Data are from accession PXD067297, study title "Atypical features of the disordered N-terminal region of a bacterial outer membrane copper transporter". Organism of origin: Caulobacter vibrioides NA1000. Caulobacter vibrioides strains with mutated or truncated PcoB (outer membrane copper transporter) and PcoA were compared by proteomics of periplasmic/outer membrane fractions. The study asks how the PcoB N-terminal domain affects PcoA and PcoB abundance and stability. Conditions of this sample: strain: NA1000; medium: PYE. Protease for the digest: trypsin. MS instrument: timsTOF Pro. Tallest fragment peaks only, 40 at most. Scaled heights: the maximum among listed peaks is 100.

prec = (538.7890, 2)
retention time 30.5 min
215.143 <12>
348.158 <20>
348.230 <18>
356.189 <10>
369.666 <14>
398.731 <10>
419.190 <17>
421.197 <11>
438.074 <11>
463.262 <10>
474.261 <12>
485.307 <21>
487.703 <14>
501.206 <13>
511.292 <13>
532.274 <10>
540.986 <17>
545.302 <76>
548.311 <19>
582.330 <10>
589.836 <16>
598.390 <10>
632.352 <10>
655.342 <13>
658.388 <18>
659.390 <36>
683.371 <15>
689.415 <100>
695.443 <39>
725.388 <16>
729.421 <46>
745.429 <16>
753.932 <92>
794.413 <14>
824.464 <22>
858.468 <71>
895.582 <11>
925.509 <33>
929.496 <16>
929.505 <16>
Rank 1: FAEAIAGLER
Estimated confidence: almost certain, 99%
Modified residues: none
Chemical formula: C48H77N13O15
Monoisotopic mass: 1075.5662 Da
Mass error: -2.6 ppm
Explained intensity: 30%
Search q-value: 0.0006
Source protein: Zinc-dependent metalloprotease, MMP subfamily 2 (CCNA_03467, A0A0H3CF07)
Position in protein: 36-45
Protein's organism: Caulobacter vibrioides
Neutral mass: 1075.563 Da
Stretches of unproven order: G7-R10
Fragment annotation: 474.261: y4+ | 545.302: y5+ | 658.388: y6+ | 729.421: y7+ | 858.468: y8+ | 929.505: y9+ | 348.158: b3+ | 419.190: b4+ | 532.274: b5+